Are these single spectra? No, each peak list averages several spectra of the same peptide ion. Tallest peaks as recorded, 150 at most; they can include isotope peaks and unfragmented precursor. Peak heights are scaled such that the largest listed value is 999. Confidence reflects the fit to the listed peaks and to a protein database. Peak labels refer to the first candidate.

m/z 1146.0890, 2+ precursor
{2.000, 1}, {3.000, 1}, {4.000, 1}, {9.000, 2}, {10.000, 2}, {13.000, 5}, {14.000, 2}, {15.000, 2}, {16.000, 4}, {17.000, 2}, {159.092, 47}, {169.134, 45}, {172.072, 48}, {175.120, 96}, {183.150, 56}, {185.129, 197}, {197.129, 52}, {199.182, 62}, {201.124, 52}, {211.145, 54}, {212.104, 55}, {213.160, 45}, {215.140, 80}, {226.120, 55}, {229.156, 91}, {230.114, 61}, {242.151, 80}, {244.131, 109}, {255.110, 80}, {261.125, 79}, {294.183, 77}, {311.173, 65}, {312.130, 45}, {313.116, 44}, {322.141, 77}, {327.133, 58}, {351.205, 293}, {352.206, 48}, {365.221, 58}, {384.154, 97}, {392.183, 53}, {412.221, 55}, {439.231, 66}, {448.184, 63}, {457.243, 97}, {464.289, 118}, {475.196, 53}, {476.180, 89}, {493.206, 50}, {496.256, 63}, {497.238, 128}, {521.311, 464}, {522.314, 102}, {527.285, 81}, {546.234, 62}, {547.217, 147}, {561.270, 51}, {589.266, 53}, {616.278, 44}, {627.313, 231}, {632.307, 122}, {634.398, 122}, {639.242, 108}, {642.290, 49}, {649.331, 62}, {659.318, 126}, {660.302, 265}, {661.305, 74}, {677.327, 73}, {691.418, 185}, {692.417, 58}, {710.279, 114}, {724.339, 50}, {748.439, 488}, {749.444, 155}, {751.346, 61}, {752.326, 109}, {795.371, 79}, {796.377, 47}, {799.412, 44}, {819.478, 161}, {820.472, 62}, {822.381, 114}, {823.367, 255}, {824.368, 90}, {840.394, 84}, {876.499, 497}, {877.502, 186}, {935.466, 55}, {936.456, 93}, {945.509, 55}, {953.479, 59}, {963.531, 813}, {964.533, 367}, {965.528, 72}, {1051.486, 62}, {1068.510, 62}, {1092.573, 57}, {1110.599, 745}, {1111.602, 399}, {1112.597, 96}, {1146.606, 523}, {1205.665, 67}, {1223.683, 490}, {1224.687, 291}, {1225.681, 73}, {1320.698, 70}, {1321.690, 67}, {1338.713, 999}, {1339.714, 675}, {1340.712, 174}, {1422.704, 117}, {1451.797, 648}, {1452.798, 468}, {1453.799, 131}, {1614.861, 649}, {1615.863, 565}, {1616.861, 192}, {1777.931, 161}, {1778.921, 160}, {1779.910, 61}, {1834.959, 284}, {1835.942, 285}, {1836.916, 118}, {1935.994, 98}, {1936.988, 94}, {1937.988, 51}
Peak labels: 172.072 [internal GN] | 185.129 [b2] | 242.151 [b3] | 294.183 [y2] | 322.141 [internal TGY] | 327.133 [internal YY] | 351.205 [y3] | 352.206 [y3 M+1] | 384.154 [internal GYY] | 392.183 [internal YID] | 439.231 [b5-H2O] | 457.243 [b5] | 464.289 [y4] | 496.256 [b6-H2O] | 497.238 [b6-NH3] | 521.311 [y5] | 522.314 [y5 M+1] | 634.398 [y6] | 649.331 [a7] | 659.318 [b7-H2O] | 660.302 [b7-NH3] | 661.305 [b7-NH3 M+1] | 677.327 [b7] | 691.418 [y7] | 692.417 [y7 M+1] | 748.439 [y8] | 749.444 [y8 M+1] | 819.478 [y9] | 820.472 [y9 M+1] | 822.381 [b8-H2O] | 823.367 [b8-NH3] | 824.368 [b8-NH3 M+1] | 840.394 [b8] | 876.499 [y10] | 877.502 [y10 M+1] | 935.466 [b9-H2O] | 936.456 [b9-NH3] | 953.479 [b9] | 963.531 [y11] | 964.533 [y11 M+1] | 965.528 [y11 M+2] | 1051.486 [b10-NH3] | 1068.510 [b10] | 1110.599 [y12] | 1111.602 [y12 M+1] | 1112.597 [y12 M+2] | 1205.665 [y13-H2O] | 1223.683 [y13] | 1224.687 [y13 M+1] | 1225.681 [y13 M+2] | 1320.698 [y14-H2O] | 1321.690 [y14-H2O M+1] | 1338.713 [y14] | 1339.714 [y14 M+1] | 1340.712 [y14 M+2] | 1451.797 [y15] | 1452.798 [y15 M+1] | 1453.799 [y15 M+2] | 1614.861 [y16] | 1615.863 [y16 M+1] | 1616.861 [y16 M+2] | 1777.931 [y17] | 1778.921 [y17 M+1] | 1779.910 [y17 M+2] | 1834.959 [y18] | 1835.942 [y18 M+1] | 1836.916 [y18 M+2] | 1935.994 [y19] | 1936.988 [y19 M+1] | 1937.988 [y19 M+2]
Best match: AIGNTGYYIDLFSGAGGLGLGFK
Probability: 99%
Formula: C107H159N25O31
Backbone bonds with an ion: 20 of 22
Residues the ladder does not order: A1-I2, F22-K23

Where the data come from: Organism(s): Escherichia coli. Ions fragmented via HCD.